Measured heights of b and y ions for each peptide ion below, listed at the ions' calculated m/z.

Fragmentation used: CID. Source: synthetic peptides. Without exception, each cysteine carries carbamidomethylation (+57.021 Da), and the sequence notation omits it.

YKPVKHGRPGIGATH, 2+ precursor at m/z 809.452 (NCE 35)
257.124 Th / 10 y_2
326.674 Th / 10 y_7^2
389.218 Th / 10 b_3
488.287 Th / 20 b_4
501.765 Th / 50 y_10^2
560.822 Th / 10 b_10^2
565.812 Th / 50 y_11^2
615.347 Th / 10 y_12^2
616.382 Th / 110 b_5
617.364 Th / 30 b_11^2
652.341 Th / 150 y_7
663.873 Th / 999 y_13^2
731.917 Th / 50 b_14^2
753.441 Th / 40 b_6
865.464 Th / 330 y_9
966.563 Th / 120 b_8
1002.523 Th / 599 y_10
1130.618 Th / 40 y_11
1229.686 Th / 30 y_12
1326.739 Th / 90 y_13
1361.780 Th / 20 b_13
1462.828 Th / 10 b_14

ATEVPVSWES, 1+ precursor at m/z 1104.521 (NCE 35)
401.203 Th / 20 b_4
498.256 Th / 30 b_5
508.204 Th / 40 y_4
597.324 Th / 140 b_6
684.356 Th / 110 b_7
704.325 Th / 999 y_6
803.393 Th / 40 y_7
870.436 Th / 450 b_8
999.478 Th / 629 b_9

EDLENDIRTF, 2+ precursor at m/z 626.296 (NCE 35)
245.077 Th / 60 b_2
267.134 Th / 240 y_2
326.177 Th / 10 y_5^2
358.161 Th / 80 b_3
383.198 Th / 20 y_6^2
423.235 Th / 470 y_3
447.719 Th / 60 y_7^2
487.203 Th / 110 b_4
493.233 Th / 240 b_8^2
504.261 Th / 110 y_8^2
536.319 Th / 220 y_4
543.757 Th / 999 b_9^2
561.775 Th / 70 y_9^2
601.246 Th / 120 b_5
651.346 Th / 140 y_5
716.273 Th / 130 b_6
765.389 Th / 250 y_6
829.357 Th / 120 b_7
894.432 Th / 110 y_7
985.458 Th / 210 b_8
1007.516 Th / 70 y_8
1086.506 Th / 120 b_9
1122.543 Th / 160 y_9

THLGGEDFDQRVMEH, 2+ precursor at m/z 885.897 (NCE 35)
285.119 Th / 20 y_2
352.198 Th / 250 b_3
409.219 Th / 40 b_4
416.160 Th / 60 y_3
466.241 Th / 30 b_5
515.228 Th / 50 y_4
531.245 Th / 10 y_8^2
550.736 Th / 10 b_10^2
595.283 Th / 70 b_6
671.329 Th / 80 y_5
678.321 Th / 80 b_12^2
681.791 Th / 30 y_11^2
710.310 Th / 360 b_7
743.841 Th / 180 b_13^2
766.844 Th / 919 y_13^2
799.388 Th / 979 y_6
808.362 Th / 999 b_14^2
835.373 Th / 80 y_14^2
857.379 Th / 230 b_8
914.415 Th / 90 y_7
972.406 Th / 799 b_9
1061.483 Th / 390 y_8
1100.464 Th / 70 b_10
1176.510 Th / 180 y_9
1256.565 Th / 70 b_11
1305.553 Th / 50 y_10
1355.634 Th / 120 b_12
1362.574 Th / 100 y_11
1419.596 Th / 460 y_12
1486.674 Th / 180 b_13
1532.680 Th / 220 y_13
1615.717 Th / 230 b_14

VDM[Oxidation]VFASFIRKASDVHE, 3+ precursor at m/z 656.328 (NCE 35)
215.103 Th / 27 b_2
285.119 Th / 40 y_2
362.138 Th / 173 b_3
384.188 Th / 186 y_3
461.206 Th / 67 b_4
471.244 Th / 93 y_8^2
499.215 Th / 53 y_4
527.786 Th / 40 y_9^2
586.247 Th / 67 y_5
591.802 Th / 53 b_10^2
601.320 Th / 67 y_10^2
644.836 Th / 120 y_11^2
679.312 Th / 27 b_6
680.354 Th / 253 y_12^2
691.368 Th / 80 b_12^2
734.884 Th / 40 b_13^2
753.889 Th / 559 y_13^2
766.344 Th / 27 b_7
785.379 Th / 40 y_7
792.398 Th / 360 b_14^2
803.423 Th / 453 y_14^2
841.932 Th / 13 b_15^2
876.941 Th / 999 y_15^2
910.462 Th / 986 b_16^2

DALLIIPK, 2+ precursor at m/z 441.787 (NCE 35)
187.071 Th / 480 b_2
244.166 Th / 340 y_2
300.155 Th / 559 b_3
348.755 Th / 220 y_6^2
357.250 Th / 480 y_3
384.273 Th / 260 y_7^2
413.239 Th / 899 b_4
470.334 Th / 619 y_4
526.324 Th / 320 b_5
583.418 Th / 999 y_5
639.408 Th / 260 b_6
696.502 Th / 899 y_6
736.460 Th / 40 b_7

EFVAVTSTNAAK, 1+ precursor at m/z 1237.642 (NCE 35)
376.187 Th / 30 b_3
403.230 Th / 120 y_4
447.224 Th / 100 b_4
504.278 Th / 250 y_5
546.292 Th / 360 b_5
591.310 Th / 470 y_6
647.340 Th / 190 b_6
692.357 Th / 999 y_7
734.372 Th / 90 b_7
791.426 Th / 460 y_8
835.420 Th / 50 b_8
862.463 Th / 549 y_9
949.463 Th / 120 b_9
961.531 Th / 230 y_10
1020.500 Th / 879 b_10
1091.537 Th / 270 b_11
1108.600 Th / 310 y_11

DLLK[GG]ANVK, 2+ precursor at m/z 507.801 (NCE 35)
147.113 Th / 20 y_1
229.118 Th / 300 b_2
246.181 Th / 30 y_2
337.203 Th / 30 y_5^2
342.202 Th / 130 b_3
360.224 Th / 120 y_3
385.214 Th / 20 b_6^2
393.745 Th / 999 y_6^2
431.261 Th / 529 y_4
450.287 Th / 470 y_7^2
584.340 Th / 150 b_4
655.377 Th / 60 b_5
673.399 Th / 679 y_5
769.420 Th / 50 b_6
786.483 Th / 340 y_6
868.489 Th / 120 b_7

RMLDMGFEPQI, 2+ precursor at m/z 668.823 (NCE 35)
260.160 Th / 40 y_2
288.149 Th / 20 b_2
357.213 Th / 549 y_3
401.233 Th / 20 b_3
486.256 Th / 80 y_4
490.720 Th / 10 b_8^2
516.260 Th / 60 b_4
539.246 Th / 20 b_9^2
603.276 Th / 390 b_10^2
633.324 Th / 20 y_5
647.300 Th / 130 b_5
690.346 Th / 30 y_6
704.322 Th / 20 b_6
821.386 Th / 40 y_7
851.390 Th / 230 b_7
936.413 Th / 20 y_8
980.433 Th / 999 b_8
1049.497 Th / 10 y_9
1077.486 Th / 20 b_9
1205.544 Th / 20 b_10

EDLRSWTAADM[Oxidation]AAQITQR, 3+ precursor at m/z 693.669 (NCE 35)
303.178 Th / 160 y_2
323.188 Th / 20 y_5^2
358.706 Th / 30 y_6^2
394.190 Th / 10 b_6^2
404.225 Th / 639 y_3
467.742 Th / 40 y_8^2
480.233 Th / 30 b_8^2
514.262 Th / 30 b_4
515.751 Th / 70 b_9^2
517.309 Th / 430 y_4
525.256 Th / 60 y_9^2
560.774 Th / 90 y_10^2
573.265 Th / 90 b_10^2
596.293 Th / 70 y_11^2
601.294 Th / 20 b_5
645.368 Th / 480 y_5
646.782 Th / 340 b_11^2
682.301 Th / 170 b_12^2
716.405 Th / 420 y_6
717.820 Th / 370 b_13^2
781.849 Th / 529 b_14^2
783.372 Th / 50 y_14^2
787.442 Th / 260 y_7
838.391 Th / 999 b_15^2
861.423 Th / 10 y_15^2
888.421 Th / 260 b_7
917.965 Th / 30 y_16^2
934.477 Th / 70 y_8
952.944 Th / 320 b_17^2
959.458 Th / 110 b_8
1030.495 Th / 100 b_9
1049.504 Th / 80 y_9
1120.542 Th / 30 y_10
1145.522 Th / 50 b_10
1292.558 Th / 10 b_11
1363.595 Th / 10 b_12
1434.632 Th / 20 b_13

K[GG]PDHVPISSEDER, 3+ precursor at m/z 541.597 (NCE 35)
175.119 Th / 20 y_1
296.646 Th / 40 b_4^2
304.162 Th / 260 y_2
346.180 Th / 210 b_5^2
361.651 Th / 20 y_6^2
394.706 Th / 90 b_6^2
419.188 Th / 40 y_3
451.248 Th / 280 b_7^2
466.720 Th / 999 y_8^2
494.764 Th / 100 b_8^2
516.254 Th / 60 y_9^2
548.231 Th / 20 y_4
592.284 Th / 150 b_4
602.801 Th / 40 b_10^2
635.263 Th / 80 y_5
642.297 Th / 20 y_11^2
660.315 Th / 380 b_11^2
690.823 Th / 20 y_12^2
691.352 Th / 619 b_5
722.295 Th / 330 y_6
724.836 Th / 20 b_12^2
835.379 Th / 30 y_7
901.489 Th / 20 b_7
932.432 Th / 180 y_8